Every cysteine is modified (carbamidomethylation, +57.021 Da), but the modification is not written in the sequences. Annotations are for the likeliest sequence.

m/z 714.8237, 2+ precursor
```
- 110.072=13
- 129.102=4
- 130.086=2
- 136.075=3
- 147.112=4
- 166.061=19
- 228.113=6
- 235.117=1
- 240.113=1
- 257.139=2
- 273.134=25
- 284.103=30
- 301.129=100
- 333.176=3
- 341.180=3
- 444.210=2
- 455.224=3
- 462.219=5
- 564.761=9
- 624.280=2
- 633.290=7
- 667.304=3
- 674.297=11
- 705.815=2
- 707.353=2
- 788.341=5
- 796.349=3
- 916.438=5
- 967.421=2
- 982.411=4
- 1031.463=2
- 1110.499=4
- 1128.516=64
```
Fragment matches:
| m/z | ion |
|---|---|
| 110.07 | imm. H |
| 129.10 | y1-H2O |
| 130.09 | y1-NH3 |
| 136.08 | imm. Y |
| 147.11 | y1 |
| 235.12 | HP internal |
| 273.13 | a2 |
| 301.13 | b2 |
| 333.18 | y3 |
| 341.18 | PDK internal |
| 444.21 | y4-H2O |
| 455.22 | PDKN internal |
| 462.22 | y4 |
| 564.76 | y10++ |
| 624.28 | b5-NH3 |
| 633.29 | y11++ |
| 667.30 | PDKNPN[+0.9840] internal |
| 674.30 | y6 |
| 705.82 | parent-H2O++ |
| 788.34 | y7 |
| 916.44 | y8 |
| 967.42 | b8 |
| 1031.46 | y9 |
| 1110.50 | y10-H2O |
| 1128.52 | y10 |
Leading candidate: YHPDKNPN[+0.9840]EGEK, probability 55% / YHPDKNPDEGEK, probability 40%
The evidence is split between these peptides.
Precursor neutral mass: 1427.633 Da

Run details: The sample was sourced from Homo sapiens. Recorded for this sample: strain: LoVo. Peptides were generated by digestion with trypsin. Note that fragmentation was by HCD.